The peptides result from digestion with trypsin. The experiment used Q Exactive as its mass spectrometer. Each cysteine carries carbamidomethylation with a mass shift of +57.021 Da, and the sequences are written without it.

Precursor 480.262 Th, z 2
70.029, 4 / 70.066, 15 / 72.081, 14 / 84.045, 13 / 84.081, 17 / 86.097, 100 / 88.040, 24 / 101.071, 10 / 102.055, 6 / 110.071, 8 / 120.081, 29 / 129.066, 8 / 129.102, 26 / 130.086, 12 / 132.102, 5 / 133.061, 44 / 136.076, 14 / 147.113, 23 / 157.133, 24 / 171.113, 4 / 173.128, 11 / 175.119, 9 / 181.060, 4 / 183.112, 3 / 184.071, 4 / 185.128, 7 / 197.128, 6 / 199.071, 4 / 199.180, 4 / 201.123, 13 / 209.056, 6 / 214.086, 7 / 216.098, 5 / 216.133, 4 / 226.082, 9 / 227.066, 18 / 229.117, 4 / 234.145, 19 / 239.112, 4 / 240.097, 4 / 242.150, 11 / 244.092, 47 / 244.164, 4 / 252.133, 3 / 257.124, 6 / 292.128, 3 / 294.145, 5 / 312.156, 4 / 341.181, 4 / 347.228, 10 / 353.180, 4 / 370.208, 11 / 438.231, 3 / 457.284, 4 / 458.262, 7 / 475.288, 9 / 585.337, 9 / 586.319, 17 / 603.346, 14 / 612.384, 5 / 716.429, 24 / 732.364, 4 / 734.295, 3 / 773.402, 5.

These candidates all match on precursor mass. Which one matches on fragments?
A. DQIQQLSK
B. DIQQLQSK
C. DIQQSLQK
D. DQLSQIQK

It is A, DQIQQLSK. Matched fragment ions of the b and y series: 7 for A, 5 for B, 4 for C and 4 for D.

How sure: confident, 99%
What each peak is:
84.045 → Imm-Q-NH3
84.081 → Imm-K-NH3
86.097 → Imm-L/I
88.040 → a1
101.071 → Imm-Q
129.102 → y1-H2O
130.086 → y1-NH3
147.113 → y1
173.128 → int. LS-CO
183.112 → int. LS-H2O
201.123 → int. LS
216.098 → a2
216.133 → y2-H2O
226.082 → b2-H2O
227.066 → b2-NH3
234.145 → y2
242.150 → int. QI
244.092 → b2
257.124 → int. QQ
347.228 → y3
370.208 → int. QIQ
458.262 → y4-NH3
475.288 → y4
585.337 → y5-H2O
586.319 → y5-NH3
603.346 → y5
716.429 → y6